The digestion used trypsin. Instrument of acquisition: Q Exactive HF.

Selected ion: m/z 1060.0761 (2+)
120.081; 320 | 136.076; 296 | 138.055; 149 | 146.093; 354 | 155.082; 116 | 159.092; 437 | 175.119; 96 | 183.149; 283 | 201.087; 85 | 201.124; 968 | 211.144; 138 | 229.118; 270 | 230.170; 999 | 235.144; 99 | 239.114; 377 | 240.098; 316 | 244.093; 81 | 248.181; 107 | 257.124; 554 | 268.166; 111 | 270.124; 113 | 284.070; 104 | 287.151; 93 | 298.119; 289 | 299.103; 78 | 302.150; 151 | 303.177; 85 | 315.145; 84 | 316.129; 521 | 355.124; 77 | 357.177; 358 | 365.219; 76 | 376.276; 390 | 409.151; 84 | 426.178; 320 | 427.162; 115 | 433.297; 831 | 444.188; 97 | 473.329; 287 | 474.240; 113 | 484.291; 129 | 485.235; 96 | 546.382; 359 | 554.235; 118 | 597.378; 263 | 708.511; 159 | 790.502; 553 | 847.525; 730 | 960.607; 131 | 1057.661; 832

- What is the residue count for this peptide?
  Its length is 16 residues.

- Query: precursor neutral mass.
  The m/z less the proton mass (1.00728), all multiplied by 2, is 2118.138 Da.

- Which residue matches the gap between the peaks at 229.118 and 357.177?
  The interval measures 128.059 and matches glutamine (Q), residue mass 128.059.

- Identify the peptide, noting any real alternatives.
  DIQQWEYVPLGPFLGK(tmt), 0.99

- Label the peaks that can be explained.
  120.081 (imm(F)), 136.076 (imm(Y)), 155.082 (internal-GP), 159.092 (imm(W)), 183.149 (internal-PL-CO), 201.124 (a2), 211.144 (internal-PL), 229.118 (b2), 230.170 (cleaved tag), 257.124 (internal-QQ), 268.166 (internal-PLG), 287.151 (internal-QW-CO), 298.119 (internal-WE-H2O), 302.150 (internal-GPF), 315.145 (internal-QW), 316.129 (internal-WE), 357.177 (b3), 365.219 (internal-PLGP), 376.276 (y1), 426.178 (internal-QWE-H2O), 433.297 (y2), 444.188 (internal-QWE), 485.235 (b4), 546.382 (y3), 790.502 (y5), 847.525 (y6), 960.607 (y7), 1057.661 (y8)

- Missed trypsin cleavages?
  There are none.

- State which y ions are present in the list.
  y1, y2, y3, y5, y6, y7 and y8.

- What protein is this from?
  Fumarylacetoacetase (Fah, P35505), residues 238 to 253.

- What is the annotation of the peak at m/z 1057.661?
  Ion: y8. m/z: 1057.661. Corresponds to the last 8 residues (PLGPFLGK), charge 1+.